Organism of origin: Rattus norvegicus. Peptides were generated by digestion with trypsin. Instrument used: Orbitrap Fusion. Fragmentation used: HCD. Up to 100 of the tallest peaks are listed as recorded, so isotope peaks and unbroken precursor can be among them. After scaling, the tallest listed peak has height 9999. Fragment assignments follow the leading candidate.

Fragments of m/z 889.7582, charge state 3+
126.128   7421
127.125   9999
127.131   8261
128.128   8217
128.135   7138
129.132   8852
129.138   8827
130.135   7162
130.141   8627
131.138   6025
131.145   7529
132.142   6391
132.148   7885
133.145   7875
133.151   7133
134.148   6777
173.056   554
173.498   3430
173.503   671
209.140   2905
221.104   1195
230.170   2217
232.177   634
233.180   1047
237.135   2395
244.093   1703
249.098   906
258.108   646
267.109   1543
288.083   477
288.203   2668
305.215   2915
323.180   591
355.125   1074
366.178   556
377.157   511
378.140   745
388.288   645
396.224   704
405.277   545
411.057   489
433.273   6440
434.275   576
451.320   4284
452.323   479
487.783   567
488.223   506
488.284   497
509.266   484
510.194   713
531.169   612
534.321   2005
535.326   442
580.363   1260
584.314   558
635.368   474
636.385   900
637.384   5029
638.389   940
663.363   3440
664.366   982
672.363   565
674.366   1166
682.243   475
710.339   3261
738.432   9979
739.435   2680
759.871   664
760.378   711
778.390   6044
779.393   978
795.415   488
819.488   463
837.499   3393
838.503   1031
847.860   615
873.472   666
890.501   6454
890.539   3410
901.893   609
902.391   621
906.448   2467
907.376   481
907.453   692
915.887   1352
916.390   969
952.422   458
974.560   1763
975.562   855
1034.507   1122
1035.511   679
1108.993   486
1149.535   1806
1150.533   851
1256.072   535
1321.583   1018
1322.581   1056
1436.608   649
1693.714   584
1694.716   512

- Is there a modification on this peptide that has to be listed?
  Yep: a TMTpro tag on the N-terminus and a TMTpro tag on K18.

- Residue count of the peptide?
  Peptide length = 18 residues.

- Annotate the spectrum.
  126.128 reporter, 127.125 reporter, 127.131 reporter, 128.128 reporter, 128.135 reporter, 129.132 reporter, 129.138 reporter, 130.135 reporter, 130.141 reporter, 131.138 reporter, 131.145 reporter, 132.142 reporter, 132.148 reporter, 133.145 reporter, 133.151 reporter, 134.148 reporter, 173.056 internal-DG, 209.140 internal-HV-CO, 237.135 internal-HV, 244.093 internal-DQ, 249.098 internal-EH-H2O, 258.108 internal-QE, 267.109 internal-EH, 288.083 internal-DGD, 305.215 whole tag, 366.178 internal-EHV, 405.277 a1, 433.273 b1, 434.275 b1 iso1, 451.320 y1, 452.323 y1 iso1, 487.783 y6²⁺, 488.284 y6²⁺ iso1, 510.194 internal-DQEH, 534.321 b2, 535.326 b2 iso1, 580.363 y2, 635.368 a3, 637.384 y3, 638.389 y3 iso1, 663.363 b3, 664.366 b3 iso1, 738.432 y4, 739.435 y4 iso1, 759.871 y11²⁺, 760.378 b4-H2O, 778.390 b4, 779.393 b4 iso1, 819.488 y5-H2O, 837.499 y5, 838.503 y5 iso1, 906.448 b5, 907.376 b13-NH3²⁺, 907.453 b5 iso1, 915.887 b13²⁺, 916.390 b13²⁺ iso1, 974.560 y6, 975.562 y6 iso1, 1034.507 b6, 1035.511 b6 iso1, 1149.535 b7, 1150.533 b7 iso1, 1321.583 b9, 1322.581 b9 iso1, 1436.608 b10, 1693.714 b12, 1694.716 b12 iso1

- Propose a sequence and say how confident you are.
  1. [TMTpro]-QTEDQQDGDDQEHVTGEK[TMTpro] 0.99

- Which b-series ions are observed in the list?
  b1, b2, b3, b4, b5, b6, b7, b9, b10, b12 and b13.

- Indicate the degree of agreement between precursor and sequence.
  The computed m/z is 889.7590; the error is therefore -0.9 ppm.

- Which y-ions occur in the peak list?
  y1, y2, y3, y4, y5, y6 and y11.